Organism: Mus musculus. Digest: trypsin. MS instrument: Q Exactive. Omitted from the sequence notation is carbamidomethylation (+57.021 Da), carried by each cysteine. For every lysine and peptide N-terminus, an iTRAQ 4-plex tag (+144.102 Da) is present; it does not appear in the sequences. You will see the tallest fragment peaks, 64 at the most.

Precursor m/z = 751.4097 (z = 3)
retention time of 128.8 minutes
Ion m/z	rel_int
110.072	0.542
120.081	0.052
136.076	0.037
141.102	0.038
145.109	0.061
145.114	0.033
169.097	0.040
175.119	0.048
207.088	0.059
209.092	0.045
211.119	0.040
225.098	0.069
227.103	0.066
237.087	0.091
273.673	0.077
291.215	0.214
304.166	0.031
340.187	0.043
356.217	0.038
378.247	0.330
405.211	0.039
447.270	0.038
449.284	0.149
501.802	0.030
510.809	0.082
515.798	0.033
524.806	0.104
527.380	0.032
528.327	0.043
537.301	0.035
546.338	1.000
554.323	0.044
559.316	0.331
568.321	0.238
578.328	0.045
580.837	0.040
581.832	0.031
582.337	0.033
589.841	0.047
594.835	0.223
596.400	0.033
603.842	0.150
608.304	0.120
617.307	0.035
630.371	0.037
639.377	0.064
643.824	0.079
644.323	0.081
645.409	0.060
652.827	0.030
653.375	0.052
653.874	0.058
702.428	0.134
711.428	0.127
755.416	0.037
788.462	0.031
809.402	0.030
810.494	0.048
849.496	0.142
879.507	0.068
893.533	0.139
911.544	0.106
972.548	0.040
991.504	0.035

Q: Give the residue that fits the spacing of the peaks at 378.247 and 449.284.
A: Observed 71.037, residue mass 71.037, matched to alanine (A).

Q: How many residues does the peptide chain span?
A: Peptide length = 18 residues.

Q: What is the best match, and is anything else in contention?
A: RILS[+79.9663]DVTHSAVFGVPASK, 0.99

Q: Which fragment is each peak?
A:
| m/z | ion |
|---|---|
| 291.215 | y1 +K |
| 378.247 | y2 +S |
| 449.284 | y3 +A |
| 546.338 | y4 +P |
| 273.673 | y4++ |
| 645.409 | y5 +V |
| 702.428 | y6 +G |
| 849.496 | y7 +F |
| 527.380 | b3 +RIL |
| 809.402 | b5 +S[+79.9663]D |
| 617.307 | b9++ |
| 652.827 | b10++ +A |
| 528.327 | y4-H2O |
| 596.400 | b4-H3PO4 |
| 711.428 | b5-H3PO4 |
| 356.217 | b5-H3PO4++ |
| 810.494 | b6-H3PO4 |
| 911.544 | b7-H3PO4 |
| 991.504 | b7-H2O |
| 524.806 | b8-H3PO4++ |
| 568.321 | b9-H3PO4++ |
| 608.304 | b9-H2O++ |
| 603.842 | b10-H3PO4++ |
| 643.824 | b10-H2O++ |
| 653.375 | b11-H3PO4++ |
| 755.416 | b13-H3PO4++ |
| 141.102 | int. PA-CO |
| 169.097 | int. PA |
| 207.088 | int. HS-H2O |
| 225.098 | int. HS |
| 304.166 | int. VFG |
| 405.211 | int. SAVF |
| 110.072 | H immonium |
| 120.081 | F immonium |
| 145.109 | whole tag |
| 644.323 | b10-H2O++ isotope |
| 653.874 | b11-H3PO4++ isotope |

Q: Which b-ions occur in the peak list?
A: b3, b5, b9 and b10.